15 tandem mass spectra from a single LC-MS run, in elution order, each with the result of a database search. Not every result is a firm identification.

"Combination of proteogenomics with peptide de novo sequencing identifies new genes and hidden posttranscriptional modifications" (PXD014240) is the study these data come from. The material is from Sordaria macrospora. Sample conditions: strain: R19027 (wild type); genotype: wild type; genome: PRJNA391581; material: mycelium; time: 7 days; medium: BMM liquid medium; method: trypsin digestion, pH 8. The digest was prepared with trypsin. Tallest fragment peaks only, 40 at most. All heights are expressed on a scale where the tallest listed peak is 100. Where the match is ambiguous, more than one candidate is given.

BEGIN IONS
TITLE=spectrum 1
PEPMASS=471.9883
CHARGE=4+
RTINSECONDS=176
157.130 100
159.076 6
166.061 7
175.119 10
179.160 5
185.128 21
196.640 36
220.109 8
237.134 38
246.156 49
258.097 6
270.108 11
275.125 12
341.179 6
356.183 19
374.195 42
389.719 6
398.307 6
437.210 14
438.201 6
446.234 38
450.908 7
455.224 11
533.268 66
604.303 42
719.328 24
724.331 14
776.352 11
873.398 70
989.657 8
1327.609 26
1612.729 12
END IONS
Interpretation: AIVHHPDKNPGDASAEAR - 99%
Theoretical neutral mass: 1883.9238 Da
Intensity explained: 69%
Organism: Sordaria macrospora
Precursor neutral mass: 1883.924 Da
Stretches of unproven order: A1-I2, V3-H5, P6-N9, A15-E16
Marked peaks:
y9	873.398
y5	533.268
y2	246.156
internal VHH	374.195
y6	604.303
y4	446.234
internal VH	237.134
y13	1327.609
y7	719.328
b2	185.128
y14-NH3++	724.331
y9++	437.210
internal HH	275.125
internal PDKN	455.224
internal PGD	270.108
y8	776.352
y1	175.119
internal PDK	341.179
internal AS	159.076

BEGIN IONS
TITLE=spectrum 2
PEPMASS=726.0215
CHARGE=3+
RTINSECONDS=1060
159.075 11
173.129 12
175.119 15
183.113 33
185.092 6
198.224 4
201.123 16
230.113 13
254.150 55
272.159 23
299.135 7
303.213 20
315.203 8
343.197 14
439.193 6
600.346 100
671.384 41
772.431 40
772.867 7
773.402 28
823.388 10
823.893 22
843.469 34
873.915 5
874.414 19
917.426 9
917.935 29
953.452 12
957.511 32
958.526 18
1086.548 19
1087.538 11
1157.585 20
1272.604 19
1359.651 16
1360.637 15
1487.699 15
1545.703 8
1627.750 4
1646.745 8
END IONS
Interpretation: LSAASTTGGASDAENATAPAEKR - 99%
Theoretical neutral mass: 2175.0404 Da
Intensity explained: 75%
Organism: Sordaria macrospora
Precursor neutral mass: 2175.043 Da
Stretches of unproven order: L1-S2, G9-A10, P19-E21
Marked peaks:
y5	600.346
b3-H2O	254.150
y6	671.384
y7	772.431
y8	843.469
b2-H2O	183.113
y9	957.511
b3	272.159
y11	1157.585
y2	303.213
y10	1086.548
y12	1272.604
y13	1359.651
b2	201.123
y15	1487.699
y1	175.119
b4	343.197
internal SAA	230.113
a2	173.129
internal SA	159.075
y17++	823.388
y19++	917.426
a4	315.203
y16++	772.867
y18++	873.915
y17-H2O	1627.750

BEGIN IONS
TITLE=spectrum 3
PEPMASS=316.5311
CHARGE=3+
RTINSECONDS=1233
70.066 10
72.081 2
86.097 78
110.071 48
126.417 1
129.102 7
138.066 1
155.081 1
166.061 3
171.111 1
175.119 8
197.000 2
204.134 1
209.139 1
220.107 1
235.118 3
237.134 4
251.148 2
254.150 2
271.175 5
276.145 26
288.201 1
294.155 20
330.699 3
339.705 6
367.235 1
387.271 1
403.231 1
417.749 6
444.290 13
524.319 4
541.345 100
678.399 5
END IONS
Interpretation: LGVHPGVLR - 99%
Theoretical neutral mass: 946.5712 Da
Intensity explained: 87%
Organism: Sordaria macrospora
Precursor neutral mass: 946.571 Da
Stretches of unproven order: none
Marked peaks:
y5	541.345
imm(L/I)	86.097
imm(H)	110.071
internal GVH	294.155
y4	444.290
imm(P)	70.066
y1	175.119
y8++	417.749
y6++	339.705
y5++	271.175
y6	678.399
internal VH	237.134
y5-NH3	524.319
b7++	330.699
internal HP	235.118
internal PGV	254.150
imm(V)	72.081
y2	288.201
internal VH-CO	209.139
internal PG	155.081
b2	171.111
y3	387.271
internal PGVL	367.235

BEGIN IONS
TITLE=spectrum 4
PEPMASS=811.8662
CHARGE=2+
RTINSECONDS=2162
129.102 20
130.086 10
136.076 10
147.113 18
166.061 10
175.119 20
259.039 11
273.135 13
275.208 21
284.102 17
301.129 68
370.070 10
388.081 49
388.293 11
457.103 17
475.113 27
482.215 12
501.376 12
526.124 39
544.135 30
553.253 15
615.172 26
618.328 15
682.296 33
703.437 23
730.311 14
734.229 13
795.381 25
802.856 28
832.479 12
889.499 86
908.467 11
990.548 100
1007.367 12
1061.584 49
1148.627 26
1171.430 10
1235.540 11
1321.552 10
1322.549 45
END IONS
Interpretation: C[Pyro-carbamidomethyl]DESSATGESDLLKK - 75%
Precursor neutral mass: 1621.718 Da
Marked peaks:
y9	990.548
y8	889.499
b3	388.081
y10	1061.584
b5-H2O	544.135
precursor-H2O++	802.856
b4	475.113
b6-H2O	615.172
y6	703.437
y2	275.208
y1-H2O	129.102
y1	147.113
b4-H2O	457.103
y12++	618.328
b7	734.229
y7	832.479
y4	501.376
b2	259.039
y3	388.293
y1-NH3	130.086
b3-H2O	370.070

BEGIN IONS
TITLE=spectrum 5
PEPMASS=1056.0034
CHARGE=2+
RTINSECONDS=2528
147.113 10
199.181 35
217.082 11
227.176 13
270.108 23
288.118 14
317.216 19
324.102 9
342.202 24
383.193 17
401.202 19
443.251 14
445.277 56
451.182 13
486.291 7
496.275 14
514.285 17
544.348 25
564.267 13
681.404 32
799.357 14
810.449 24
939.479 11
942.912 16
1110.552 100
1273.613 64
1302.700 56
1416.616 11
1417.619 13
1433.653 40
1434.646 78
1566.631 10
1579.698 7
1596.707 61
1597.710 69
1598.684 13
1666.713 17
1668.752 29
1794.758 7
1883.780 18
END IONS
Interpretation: LIDTAYC[Carbamidomethyl]YGNEEHVGAGLK isolated at M+1 - 99%
Theoretical neutral mass: 2108.9837 Da
Intensity explained: 81%
Organism: Sordaria macrospora
Precursor neutral mass: 2109.992 Da (M+1 peak)
Stretches of unproven order: G9-N10, G15-A16, G17-L18
Marked peaks:
y11	1110.552
y13 isotope	1434.646
y14 isotope	1597.710
y12	1273.613
y14	1596.707
y5	445.277
y13	1433.653
a2	199.181
y7	681.404
y6	544.348
b3	342.202
y8	810.449
internal DTA-H2O	270.108
internal IDTA	401.202
y3	317.216
b5	514.285
b4	443.251
b5-H2O	496.275
internal DTA	288.118
internal DTAY	451.182
y13-NH3 isotope	1417.619
b2	227.176
y13-NH3	1416.616
y9	939.479
internal DT	217.082
b13	1566.631
y1	147.113
internal YC[Carbamidomethyl]	324.102
a5	486.291
y14-NH3	1579.698

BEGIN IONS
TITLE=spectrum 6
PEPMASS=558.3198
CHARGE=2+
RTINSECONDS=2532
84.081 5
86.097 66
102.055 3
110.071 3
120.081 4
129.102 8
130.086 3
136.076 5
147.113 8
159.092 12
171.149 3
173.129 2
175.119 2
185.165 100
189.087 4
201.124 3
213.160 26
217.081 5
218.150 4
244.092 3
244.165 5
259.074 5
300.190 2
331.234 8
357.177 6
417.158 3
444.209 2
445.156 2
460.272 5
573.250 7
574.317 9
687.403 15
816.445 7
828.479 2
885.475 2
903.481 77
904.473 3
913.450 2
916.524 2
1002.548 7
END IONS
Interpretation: LVSELNELAK - 99%
Theoretical neutral mass: 1114.6234 Da
Intensity explained: 86%
Precursor neutral mass: 1114.625 Da
Stretches of unproven order: none
Marked peaks:
a2	185.165
y8	903.481
imm(L/I)	86.097
b2	213.160
y6	687.403
y5	574.317
y1-H2O	129.102
y1	147.113
y3	331.234
y9	1002.548
y7	816.445
internal ELN	357.177
imm(K-NH3)	84.081
internal SE	217.081
y4	460.272
y2	218.150
internal SE-CO	189.087
y1-NH3	130.086
imm(E)	102.055
y2-NH3	201.124
internal NE	244.092
y8-H2O	885.475
b3	300.190
internal SELN	444.209

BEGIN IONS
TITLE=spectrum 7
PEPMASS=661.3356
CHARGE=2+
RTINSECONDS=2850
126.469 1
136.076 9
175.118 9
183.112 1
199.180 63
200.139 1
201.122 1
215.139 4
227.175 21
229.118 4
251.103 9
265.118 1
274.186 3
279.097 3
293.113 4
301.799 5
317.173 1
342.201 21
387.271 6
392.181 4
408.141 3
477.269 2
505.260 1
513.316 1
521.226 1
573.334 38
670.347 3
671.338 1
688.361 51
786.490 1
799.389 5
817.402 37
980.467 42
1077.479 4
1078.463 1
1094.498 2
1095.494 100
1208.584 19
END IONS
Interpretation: ILDYEN[Deamidated]GEIVR - 99%
Theoretical neutral mass: 1320.6561 Da
Intensity explained: 96%
Organism: Sordaria macrospora
Precursor neutral mass: 1320.657 Da
Stretches of unproven order: G7-E8
Marked peaks:
y9	1095.494
a2	199.180
y6	688.361
y8	980.467
y5	573.334
y7	817.402
b3	342.201
b2	227.175
y10	1208.584
imm(Y)	136.076
internal DY-CO	251.103
y1	175.118
y3	387.271
y7-H2O	799.389
y9-H2O	1077.479
internal YE	293.113
internal LD	229.118
internal LDY	392.181
y6-H2O	670.347
y2	274.186
internal DY	279.097
internal DYE	408.141
a4	477.269
b4	505.260
y9-NH3	1078.463
internal LD-CO	201.122
internal LDYE	521.226
internal YE-CO	265.118
y6-NH3	671.338

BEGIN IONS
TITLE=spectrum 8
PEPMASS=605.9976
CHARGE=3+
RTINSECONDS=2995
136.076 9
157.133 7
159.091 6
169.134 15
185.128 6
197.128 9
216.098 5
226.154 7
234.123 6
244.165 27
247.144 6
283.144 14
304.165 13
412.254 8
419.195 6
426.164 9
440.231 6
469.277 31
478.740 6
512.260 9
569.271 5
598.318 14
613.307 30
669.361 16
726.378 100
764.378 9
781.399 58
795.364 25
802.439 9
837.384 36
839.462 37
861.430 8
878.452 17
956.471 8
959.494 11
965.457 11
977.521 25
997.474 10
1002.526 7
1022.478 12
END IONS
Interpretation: NFLHTPAPVLGAEGPAPK - 99%
Theoretical neutral mass: 1814.9679 Da
Intensity explained: 65%
Organism: Sordaria macrospora
Precursor neutral mass: 1814.971 Da
Stretches of unproven order: N1-H4, P6-A7, P15-A16, P17-K18
Marked peaks:
y8	726.378
b7	781.399
y9	839.462
y5	469.277
b5	613.307
y2	244.165
b9	977.521
b8	878.452
y7	669.361
internal PV-CO	169.134
y6	598.318
internal PV	197.128
b4	512.260
b7-NH3	764.378
b8-NH3	861.430
y4	412.254
y2-H2O	226.154
a2	234.123

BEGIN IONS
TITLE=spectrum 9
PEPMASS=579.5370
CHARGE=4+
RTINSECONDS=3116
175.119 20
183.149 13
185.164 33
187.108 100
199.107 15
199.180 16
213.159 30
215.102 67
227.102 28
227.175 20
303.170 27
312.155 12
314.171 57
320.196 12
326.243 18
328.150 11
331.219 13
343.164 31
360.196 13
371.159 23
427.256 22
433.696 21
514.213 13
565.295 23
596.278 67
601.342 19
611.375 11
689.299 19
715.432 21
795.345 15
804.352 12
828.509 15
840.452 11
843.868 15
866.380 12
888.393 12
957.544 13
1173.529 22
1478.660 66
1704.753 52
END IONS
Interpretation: DVVILAPETGEPLDADDHD[Dehydrated]RR - 60%; DVVILAPETGEPLDAD[Dehydrated]DHDRR - 15%; DVVILAPETGEPLDADD[Dehydrated]HDRR - 15%
Too few site-determining ions to place the modification firmly.
Organism: Sordaria macrospora
Precursor neutral mass: 2314.119 Da
Marked peaks, assuming the first:
a2	187.108
y10++	596.278
b2	215.102
y13	1478.660
b3	314.171
y15	1704.753
internal VI-CO	185.164
internal VI	213.159
internal PE	227.102
y4	565.295
b4	427.256
y10-H2O	1173.529
y7++	433.696
y1	175.119
internal IL	227.175
internal VIL	326.243
internal IL-CO	199.180
internal PE-CO	199.107
y15-H2O++	843.868
y6	795.345
internal PETGE	514.213
y2	331.219
y16++	888.393
y7	866.380
y14++	804.352
internal PET	328.150
b6	611.375

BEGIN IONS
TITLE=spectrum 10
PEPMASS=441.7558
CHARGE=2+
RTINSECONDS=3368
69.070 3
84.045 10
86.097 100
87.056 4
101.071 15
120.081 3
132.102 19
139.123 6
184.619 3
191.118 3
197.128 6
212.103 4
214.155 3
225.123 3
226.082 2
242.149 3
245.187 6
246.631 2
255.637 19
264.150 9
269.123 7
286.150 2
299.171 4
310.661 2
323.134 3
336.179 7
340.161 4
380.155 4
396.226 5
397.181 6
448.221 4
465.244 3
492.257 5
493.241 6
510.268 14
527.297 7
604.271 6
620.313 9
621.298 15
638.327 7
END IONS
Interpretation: QLGPNQIL - 99%
Theoretical neutral mass: 881.4971 Da
Intensity explained: 72%
Organism: Sordaria macrospora
Precursor neutral mass: 881.497 Da
Stretches of unproven order: Q1-L2
Marked peaks:
imm(L/I)	86.097
y1	132.102
b6-NH3	621.298
a1	101.071
b5	510.268
imm(Q-NH3)	84.045
b6-H2O	620.313
internal GPN	269.123
b6	638.327
y2	245.187
b5-NH3	493.241
internal GPNQ	397.181
b4	396.226
b5-H2O	492.257
imm(N)	87.056
internal PN	212.103
b3	299.171
internal PNQ	340.161
b2-NH3	225.123
a2	214.155
b2	242.149

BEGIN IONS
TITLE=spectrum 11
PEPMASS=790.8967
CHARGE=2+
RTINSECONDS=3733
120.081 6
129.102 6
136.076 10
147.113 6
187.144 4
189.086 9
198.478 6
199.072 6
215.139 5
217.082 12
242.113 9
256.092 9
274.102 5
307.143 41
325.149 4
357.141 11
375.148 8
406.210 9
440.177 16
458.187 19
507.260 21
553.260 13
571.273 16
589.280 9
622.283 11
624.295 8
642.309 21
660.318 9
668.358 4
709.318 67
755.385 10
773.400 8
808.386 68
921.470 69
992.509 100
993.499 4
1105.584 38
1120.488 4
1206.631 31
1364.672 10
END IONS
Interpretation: DTGTTLALVSDTVC[Carbamidomethyl]K - 99%
Theoretical neutral mass: 1579.7763 Da
Intensity explained: 87%
Organism: Sordaria macrospora
Precursor neutral mass: 1579.779 Da
Stretches of unproven order: D1-T2
Marked peaks:
y9	992.509
y8	921.470
y7	808.386
y6	709.318
y2	307.143
y10	1105.584
y11	1206.631
y4	507.260
b7-H2O	642.309
b5-H2O	458.187
b6-H2O	571.273
b2	217.082
y5	622.283
b4-H2O	357.141
b8-H2O	755.385
y3	406.210
a2	189.086
b3-H2O	256.092
b7	660.318
b6	589.280
b4	375.148
b8	773.400
y1-H2O	129.102
y1	147.113
b2-H2O	199.072
internal TL	215.139
b3	274.102
internal TL-CO	187.144

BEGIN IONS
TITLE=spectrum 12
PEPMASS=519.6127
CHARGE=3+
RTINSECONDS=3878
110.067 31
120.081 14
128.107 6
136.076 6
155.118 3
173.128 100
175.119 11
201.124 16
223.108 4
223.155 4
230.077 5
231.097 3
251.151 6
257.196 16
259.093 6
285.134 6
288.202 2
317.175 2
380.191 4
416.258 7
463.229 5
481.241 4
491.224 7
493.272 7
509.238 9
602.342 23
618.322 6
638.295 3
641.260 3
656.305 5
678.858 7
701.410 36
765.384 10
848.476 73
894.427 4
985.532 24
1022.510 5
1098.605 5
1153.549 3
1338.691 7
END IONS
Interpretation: TVEELHFVWQIR - 99%
Theoretical neutral mass: 1555.8147 Da
Intensity explained: 75%
Organism: Sordaria macrospora
Precursor neutral mass: 1555.816 Da
Stretches of unproven order: T1-V2
Marked peaks:
a2	173.128
y6	848.476
y5	701.410
y7	985.532
y4	602.342
b2	201.124
imm(F)	120.081
y1	175.119
internal EELH	509.238
y10-H2O	1338.691
y10++	678.858
y7++	493.272
y3	416.258
internal HF	285.134
internal LH	251.151
internal EE	259.093
y8	1098.605
internal LH-CO	223.155
internal ELH	380.191
internal EE-CO	231.097
y2	288.202

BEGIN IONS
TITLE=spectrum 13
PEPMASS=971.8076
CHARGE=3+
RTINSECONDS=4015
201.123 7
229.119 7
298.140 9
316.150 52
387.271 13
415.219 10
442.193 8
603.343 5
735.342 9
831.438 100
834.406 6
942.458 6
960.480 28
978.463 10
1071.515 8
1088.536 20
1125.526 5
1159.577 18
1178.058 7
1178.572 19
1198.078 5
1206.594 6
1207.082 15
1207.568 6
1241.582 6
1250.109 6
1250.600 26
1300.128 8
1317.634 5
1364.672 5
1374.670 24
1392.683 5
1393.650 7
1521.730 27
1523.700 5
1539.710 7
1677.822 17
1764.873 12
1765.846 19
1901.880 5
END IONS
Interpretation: SVEVSGPGADLHSGVFGGTAQEPMTDLVR - 99%
Theoretical neutral mass: 2912.3974 Da
Intensity explained: 74%
Organism: Sordaria macrospora
Precursor neutral mass: 2912.401 Da
Stretches of unproven order: S1-E3, P7-L11, G14-V15, G18-T19, P23-M24, T25-D26, L27-R29
Marked peaks:
y7	831.438
b3	316.150
y8	960.480
y14	1521.730
y13	1374.670
y9	1088.536
y10	1159.577
y16	1677.822
y3	387.271
y17	1764.873
b4	415.219
b3-H2O	298.140
y9-NH3	1071.515
internal VE-CO	201.123
y23++	1178.058
internal VE	229.119
y25++	1250.109
y24++	1206.594
y8-H2O	942.458
y25-NH3++	1241.582
y24-NH3++	1198.078
y5	603.343
b15	1392.683
a15	1364.672
y12	1317.634
y18	1901.880

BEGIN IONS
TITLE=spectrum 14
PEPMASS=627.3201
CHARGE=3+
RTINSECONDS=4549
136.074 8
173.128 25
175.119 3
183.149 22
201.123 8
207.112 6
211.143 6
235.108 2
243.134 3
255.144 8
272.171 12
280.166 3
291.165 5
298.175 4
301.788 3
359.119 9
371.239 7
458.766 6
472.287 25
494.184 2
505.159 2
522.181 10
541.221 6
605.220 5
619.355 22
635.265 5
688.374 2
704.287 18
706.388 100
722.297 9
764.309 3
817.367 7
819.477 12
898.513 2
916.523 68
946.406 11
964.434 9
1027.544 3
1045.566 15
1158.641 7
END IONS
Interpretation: TVN[Deamidated]DQYIEPISFTVPR - 65%; TVNDQ[Deamidated]YIEPISFTVPR - 30%
Too few site-determining ions to place the modification firmly.
Organism: Sordaria macrospora
Precursor neutral mass: 1878.938 Da
Marked peaks, assuming the first:
y6	706.388
y8	916.523
y4	472.287
a2	173.128
y5	619.355
internal PI-CO	183.149
b6-H2O	704.287
y9	1045.566
y7	819.477
y2	272.171
b8-H2O	946.406
internal N[Deamidated]DQY	522.181
internal N[Deamidated]DQ	359.119
b6	722.297
y2-NH3	255.144
b2	201.123
imm(Y)	136.074
y10	1158.641
y3	371.239
b7-H2O	817.367
internal PI	211.143
b5-H2O	541.221
internal SF-CO	207.112
y8++	458.766
internal PIS	298.175
internal PIS-H2O	280.166
y1	175.119
internal IE	243.134
y6-H2O	688.374
internal SF	235.108
y8-H2O	898.513

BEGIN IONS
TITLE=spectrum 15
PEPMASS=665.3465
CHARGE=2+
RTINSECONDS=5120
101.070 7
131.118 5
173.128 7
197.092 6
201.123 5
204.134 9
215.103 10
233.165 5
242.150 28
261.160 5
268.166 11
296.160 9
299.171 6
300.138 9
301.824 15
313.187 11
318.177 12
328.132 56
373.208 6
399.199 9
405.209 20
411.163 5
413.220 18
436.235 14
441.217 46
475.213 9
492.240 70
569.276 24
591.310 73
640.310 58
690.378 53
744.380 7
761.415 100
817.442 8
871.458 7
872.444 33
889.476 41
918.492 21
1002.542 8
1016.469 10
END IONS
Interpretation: C[Pyro-carbamidomethyl]ALLQAVVSSNGK - 70%
Precursor neutral mass: 1328.678 Da
Marked peaks:
y8	761.415
y6	591.310
y5	492.240
b6	640.310
b3	328.132
y7	690.378
b4	441.217
y9	889.476
y9-NH3	872.444
internal LQ	242.150
b5	569.276
y4	405.209
a4	413.220
y9-H2O++	436.235
y3	318.177
internal LQA	313.187
y6++	296.160
y5-NH3	475.213
a3	300.138
y2	204.134
imm(Q)	101.070
y9-H2O	871.458
internal VVSS	373.208
internal QAV	299.171